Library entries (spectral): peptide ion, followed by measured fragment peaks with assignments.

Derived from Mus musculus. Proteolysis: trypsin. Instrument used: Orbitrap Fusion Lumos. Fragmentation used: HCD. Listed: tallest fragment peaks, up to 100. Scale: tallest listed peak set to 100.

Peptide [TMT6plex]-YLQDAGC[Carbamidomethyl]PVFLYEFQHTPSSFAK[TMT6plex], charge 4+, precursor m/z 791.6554
120.08	10	imm(F)
133.04	11	imm(C(cam))
136.08	4	imm(Y)
169.13	28	int. PV-CO
178.20	8	?
197.13	15	int. PV
221.10	2	int. HT-H2O
230.17	13	intact tag
233.16	4	int. FL-CO
239.11	7	int. HT
244.09	3	int. QD
249.16	3	int. LY-CO
261.16	4	int. FL
265.12	2	int. YE-CO
276.13	2	int. FQ
277.15	2	int. LY
293.11	7	int. YE
317.69	3	?
344.20	14	int. PVF
357.16	3	int. C[Carbamidomethyl]PV
365.24	3	a1
375.21	7	?
376.28	16	y1
393.23	18	b1
406.20	3	int. LYE
410.72	6	?
413.19	2	int. FQH
424.22	2	int. FLY
429.29	3	?
439.24	3	?
440.18	3	int. YEF
447.31	18	y2
457.28	5	int. PVFL
478.32	3	a2
506.32	24	b2
514.24	3	int. FQHT
523.34	4	?
543.30	7	y8-H2O++
552.31	2	y8++
553.27	3	int. FLYE
568.24	2	int. YEFQ
594.38	10	y3
606.38	2	a3
607.33	2	y9-H2O++
620.34	2	int. PVFLY
634.38	19	b3
643.28	2	?
677.31	2	?
677.42	2	?
680.87	2	y10-H2O++
681.41	11	y4
689.87	2	y10++
705.30	3	?
732.38	3	b4-NH3
745.39	2	y11-H2O++
745.89	2	y11-H2O++ 13C
748.40	2	?
749.40	76	b4
768.45	9	y5
806.35	5	?
818.39	2	?
820.44	25	b5
826.92	4	y12-H2O++
835.92	3	y12++
836.42	4	y12++ 13C
847.49	6	y6-H2O
849.47	2	a6
859.45	2	b6-H2O
864.50	3	?
865.50	100	y6
877.46	50	b6
883.96	2	?
892.46	2	y13++
894.49	4	?
919.43	3	?
922.52	6	?
946.48	17	?
948.54	2	y7-H2O
956.99	3	y14-H2O++
957.50	5	y14-NH3++
965.45	2	?
966.00	4	y14++
966.55	27	y7
976.53	2	?
1009.50	31	a7
1020.47	2	b7-NH3
1037.49	51	b7
1055.56	2	y16-NH3++
1064.06	3	y16++
1064.56	6	y16++ 13C
1066.50	4	?
1085.60	6	y8-H2O
1103.61	16	y8
1205.62	2	a9
1214.64	4	y9-NH3
1231.66	3	y9
1233.61	6	b9
1262.62	2	?
1378.73	3	y10
1507.77	2	y11
Posterior probability: 0.99